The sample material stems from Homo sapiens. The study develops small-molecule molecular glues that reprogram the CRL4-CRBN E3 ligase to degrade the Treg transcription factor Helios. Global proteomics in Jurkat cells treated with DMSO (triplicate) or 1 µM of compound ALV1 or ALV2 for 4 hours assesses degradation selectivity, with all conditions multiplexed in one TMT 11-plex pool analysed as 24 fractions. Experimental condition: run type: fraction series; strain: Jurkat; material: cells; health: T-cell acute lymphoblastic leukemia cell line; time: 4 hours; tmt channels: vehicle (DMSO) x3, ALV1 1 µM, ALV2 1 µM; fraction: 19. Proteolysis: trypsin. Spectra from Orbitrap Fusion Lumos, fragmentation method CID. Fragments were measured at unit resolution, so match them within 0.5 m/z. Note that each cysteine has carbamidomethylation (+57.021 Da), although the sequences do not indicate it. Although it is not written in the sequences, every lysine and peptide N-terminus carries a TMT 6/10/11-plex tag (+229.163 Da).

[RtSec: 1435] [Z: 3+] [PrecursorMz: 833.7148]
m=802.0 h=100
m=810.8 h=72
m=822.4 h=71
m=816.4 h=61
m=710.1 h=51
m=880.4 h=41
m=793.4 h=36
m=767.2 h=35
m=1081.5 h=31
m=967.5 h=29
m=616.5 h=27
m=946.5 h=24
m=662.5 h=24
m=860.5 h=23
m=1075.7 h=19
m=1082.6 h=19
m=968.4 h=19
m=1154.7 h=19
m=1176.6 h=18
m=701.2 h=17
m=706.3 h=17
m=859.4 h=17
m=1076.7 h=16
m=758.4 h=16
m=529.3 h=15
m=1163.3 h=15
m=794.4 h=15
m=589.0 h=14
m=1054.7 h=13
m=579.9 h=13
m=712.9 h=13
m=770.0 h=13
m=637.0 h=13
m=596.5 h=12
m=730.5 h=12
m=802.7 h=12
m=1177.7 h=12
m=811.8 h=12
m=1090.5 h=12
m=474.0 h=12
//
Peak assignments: [(706.3, "y(6)"), (793.4, "y(7) +S"), (880.4, "y(8) +S"), (967.5, "y(9) +S"), (1081.5, "y(10) +N"), (662.5, "y(12)²⁺ +NQ"), (712.9, "y(13)²⁺ +T"), (616.5, "b(4)"), (730.5, "b(5) +N"), (859.4, "b(6) +E"), (946.5, "b(7) +S"), (1075.7, "b(8) +E"), (1176.6, "b(9) +T"), (710.1, "b(11)²⁺ +NQ"), (767.2, "b(12)²⁺ +N"), (810.8, "b(13)²⁺ +S"), (1163.3, "b(20)²⁺"), (596.5, "y(11)-H2O²⁺"), (637.0, "b(10)-H2O²⁺"), (794.4, "y(7)+i"), (968.4, "y(9)+i"), (1076.7, "b(8)+i"), (1082.6, "y(10)+i"), (1177.7, "b(9)+i")]
Suggested sequence: SSLVNESETNQNSSSDSEAER
Estimated confidence: almost certain
Modified residues: only the fixed ones; Molecular formula: C94[13C]4H160N29[15N]O46; Monoisotopic mass: 2498.1208 Da; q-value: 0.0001; Source protein: Transcription factor 7-like 2 (TCF7L2, Q9NQB0); Residues: 46-66; Organism: Homo sapiens